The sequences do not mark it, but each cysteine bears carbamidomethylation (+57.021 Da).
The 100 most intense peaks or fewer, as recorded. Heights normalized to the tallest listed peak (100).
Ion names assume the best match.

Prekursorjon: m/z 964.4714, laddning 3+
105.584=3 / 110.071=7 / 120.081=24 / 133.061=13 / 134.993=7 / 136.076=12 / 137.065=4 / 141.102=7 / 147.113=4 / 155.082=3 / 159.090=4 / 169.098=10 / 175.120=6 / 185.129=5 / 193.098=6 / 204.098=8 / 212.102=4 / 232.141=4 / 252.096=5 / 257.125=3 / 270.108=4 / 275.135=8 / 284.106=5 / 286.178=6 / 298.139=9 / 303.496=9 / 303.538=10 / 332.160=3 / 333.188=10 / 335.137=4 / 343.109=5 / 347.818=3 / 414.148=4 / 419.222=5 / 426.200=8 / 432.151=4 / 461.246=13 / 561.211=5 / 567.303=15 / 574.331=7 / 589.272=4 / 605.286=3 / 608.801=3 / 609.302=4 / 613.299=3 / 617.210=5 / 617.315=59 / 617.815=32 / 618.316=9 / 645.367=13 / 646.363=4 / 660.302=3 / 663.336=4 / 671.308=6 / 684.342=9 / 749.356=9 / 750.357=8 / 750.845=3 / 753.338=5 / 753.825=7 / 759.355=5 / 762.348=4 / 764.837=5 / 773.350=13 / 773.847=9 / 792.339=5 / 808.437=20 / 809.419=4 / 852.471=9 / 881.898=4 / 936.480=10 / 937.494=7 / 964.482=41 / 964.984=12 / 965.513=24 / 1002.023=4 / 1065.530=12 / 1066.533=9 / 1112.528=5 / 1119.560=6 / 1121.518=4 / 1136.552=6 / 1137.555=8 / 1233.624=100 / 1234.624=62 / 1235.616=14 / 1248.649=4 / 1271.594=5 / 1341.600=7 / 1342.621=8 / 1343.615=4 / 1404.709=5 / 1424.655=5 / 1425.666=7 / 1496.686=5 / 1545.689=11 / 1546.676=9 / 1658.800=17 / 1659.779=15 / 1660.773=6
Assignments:
175.120 → y1 +R
232.141 → y2 +G
333.188 → y3 +T
461.246 → y4 +Q
574.331 → y5 +L
645.367 → y6 +A
808.437 → y7 +Y
936.480 → y8 +Q
1065.530 → y9 +E
1233.624 → y11 +PA
617.315 → y11 2+
1112.528 → y20 2+
1341.600 → b12
671.308 → b12 2+
1545.689 → b14 +FG
773.350 → b14 2+
1658.800 → b15 +L
608.801 → y11-NH3 2+
764.837 → b14-NH3 2+
1271.594 → b23-NH3 2+
141.102 → internal PA-CO
169.098 → internal PA
185.129 → internal AL
298.139 → internal PAE
426.200 → internal PAEQ
660.302 → internal PAEQYA
110.071 → imm. H
120.081 → imm. F
136.076 → imm. Y
159.090 → imm. W
609.302 → y11-NH3 2+ iso1
617.815 → y11 2+ iso1
618.316 → y11 2+ iso2
773.847 → b14 2+ iso1
1066.533 → y9 iso1
1234.624 → y11 iso1
What it could be:
* GFNVLHPM(ox)GWDAFGLPAEQYALQTGR (prob. 98%)
Modified residues: oxidation on M8
Chemical formula: C132H191N35O37S
Precursor error: +2.2 ppm
Share of listed intensity explained: 55%
Cleavages seen: 13 of 25
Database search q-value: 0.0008

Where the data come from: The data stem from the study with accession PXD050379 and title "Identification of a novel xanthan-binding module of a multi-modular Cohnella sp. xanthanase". The origin of the sample is Cohnella sp. Experimental condition: strain: 56 VKM B-36720; genome: JAZDQE000000000; material: culture supernatant (secretome); extract: in-gel tryptic digest. Digestion enzyme: trypsin. The fragmentation method was HCD, and the measurements were made on Q Exactive HF.